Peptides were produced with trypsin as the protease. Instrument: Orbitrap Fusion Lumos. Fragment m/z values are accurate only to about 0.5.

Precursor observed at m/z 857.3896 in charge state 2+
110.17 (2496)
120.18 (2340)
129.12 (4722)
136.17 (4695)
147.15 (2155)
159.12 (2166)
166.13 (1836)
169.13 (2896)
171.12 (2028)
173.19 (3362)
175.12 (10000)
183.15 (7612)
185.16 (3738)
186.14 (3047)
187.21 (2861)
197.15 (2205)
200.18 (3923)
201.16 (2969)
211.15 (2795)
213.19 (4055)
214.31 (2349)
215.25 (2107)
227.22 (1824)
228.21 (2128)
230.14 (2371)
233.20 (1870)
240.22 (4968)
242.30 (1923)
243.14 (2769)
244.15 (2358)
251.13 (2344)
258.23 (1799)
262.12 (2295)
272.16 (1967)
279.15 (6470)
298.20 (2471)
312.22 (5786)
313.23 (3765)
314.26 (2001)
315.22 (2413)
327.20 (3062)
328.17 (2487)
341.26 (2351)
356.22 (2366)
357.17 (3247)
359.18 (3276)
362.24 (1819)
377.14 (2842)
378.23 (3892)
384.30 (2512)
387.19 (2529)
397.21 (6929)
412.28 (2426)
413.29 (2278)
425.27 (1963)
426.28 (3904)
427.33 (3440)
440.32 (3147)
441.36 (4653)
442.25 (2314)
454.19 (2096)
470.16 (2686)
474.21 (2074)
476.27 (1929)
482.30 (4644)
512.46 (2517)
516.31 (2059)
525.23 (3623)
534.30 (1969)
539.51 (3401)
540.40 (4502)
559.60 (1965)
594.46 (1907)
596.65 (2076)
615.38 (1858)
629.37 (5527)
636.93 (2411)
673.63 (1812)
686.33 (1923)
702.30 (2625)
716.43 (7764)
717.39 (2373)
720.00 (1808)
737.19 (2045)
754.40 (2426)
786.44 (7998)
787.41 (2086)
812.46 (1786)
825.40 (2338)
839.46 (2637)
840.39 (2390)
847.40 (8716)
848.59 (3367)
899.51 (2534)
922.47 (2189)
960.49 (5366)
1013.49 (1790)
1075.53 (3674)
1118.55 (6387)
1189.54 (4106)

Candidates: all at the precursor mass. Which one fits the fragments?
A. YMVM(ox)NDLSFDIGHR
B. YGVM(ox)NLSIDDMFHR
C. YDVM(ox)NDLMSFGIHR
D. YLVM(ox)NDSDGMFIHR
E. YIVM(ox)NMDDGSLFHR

Answer: C, YDVM(ox)NDLMSFGIHR.

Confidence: 99%
Marked peaks:
y1: 175.12
y2: 312.22
y3: 425.27
y4: 482.30
y5: 629.37
y6: 716.43
y7: 847.40
y8: 960.49
y9: 1075.53
y10: 1189.54
b2: 279.15
b3: 378.23
b4: 525.23
b6: 754.40
b6-NH3: 737.19
a2: 251.13
imm H: 110.17
imm F: 120.18
y6 isotope: 717.39